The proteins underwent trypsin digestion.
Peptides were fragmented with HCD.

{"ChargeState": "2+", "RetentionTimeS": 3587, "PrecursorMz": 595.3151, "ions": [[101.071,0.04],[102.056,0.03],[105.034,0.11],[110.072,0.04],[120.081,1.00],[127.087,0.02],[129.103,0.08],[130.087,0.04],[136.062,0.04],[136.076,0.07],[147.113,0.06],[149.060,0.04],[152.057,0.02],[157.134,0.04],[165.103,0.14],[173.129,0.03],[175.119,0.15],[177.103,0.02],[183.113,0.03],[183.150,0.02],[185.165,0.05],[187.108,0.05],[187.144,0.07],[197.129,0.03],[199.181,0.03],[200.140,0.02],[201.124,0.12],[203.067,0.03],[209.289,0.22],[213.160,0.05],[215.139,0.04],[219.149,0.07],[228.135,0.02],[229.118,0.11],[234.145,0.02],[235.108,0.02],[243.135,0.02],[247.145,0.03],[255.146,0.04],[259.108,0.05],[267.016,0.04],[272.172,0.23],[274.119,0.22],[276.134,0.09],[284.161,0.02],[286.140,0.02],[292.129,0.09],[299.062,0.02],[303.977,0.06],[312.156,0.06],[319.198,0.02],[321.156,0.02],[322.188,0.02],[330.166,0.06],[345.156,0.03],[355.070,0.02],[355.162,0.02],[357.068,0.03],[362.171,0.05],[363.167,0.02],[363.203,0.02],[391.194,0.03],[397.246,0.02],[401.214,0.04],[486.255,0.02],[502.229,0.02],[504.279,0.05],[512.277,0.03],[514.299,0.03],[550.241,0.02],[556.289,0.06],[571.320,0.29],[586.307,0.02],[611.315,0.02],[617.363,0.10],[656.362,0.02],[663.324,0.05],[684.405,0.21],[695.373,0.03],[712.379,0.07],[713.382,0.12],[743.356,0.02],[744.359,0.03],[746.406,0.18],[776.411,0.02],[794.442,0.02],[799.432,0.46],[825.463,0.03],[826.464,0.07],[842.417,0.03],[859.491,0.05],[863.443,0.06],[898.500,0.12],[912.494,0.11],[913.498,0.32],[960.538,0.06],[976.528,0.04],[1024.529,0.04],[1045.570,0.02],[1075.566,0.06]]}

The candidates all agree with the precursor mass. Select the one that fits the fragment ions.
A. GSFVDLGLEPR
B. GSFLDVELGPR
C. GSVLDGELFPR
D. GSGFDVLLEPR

The answer is A. Matching b and y ions: 11 for A, 6 for B, 3 for C and 5 for D.

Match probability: 0.99
Explained peaks: [(102.06, "imm(E)"), (120.08, "imm(F)"), (175.12, "y1"), (201.12, "int(DL-CO)"), (215.14, "int(LE-CO)"), (219.15, "int(FV-CO)"), (229.12, "int(DL)"), (235.11, "int(SF)"), (243.14, "int(LE)"), (247.15, "int(FV)"), (255.15, "y2-NH3"), (272.17, "y2"), (274.12, "b3-H2O"), (286.14, "int(DLG)"), (292.13, "b3"), (362.17, "int(FVD)"), (363.20, "a4"), (391.19, "b4"), (401.21, "y3"), (514.30, "y4"), (571.32, "y5"), (586.31, "precursor-H2O 2+"), (684.41, "y6"), (799.43, "y7"), (898.50, "y8"), (1045.57, "y9")]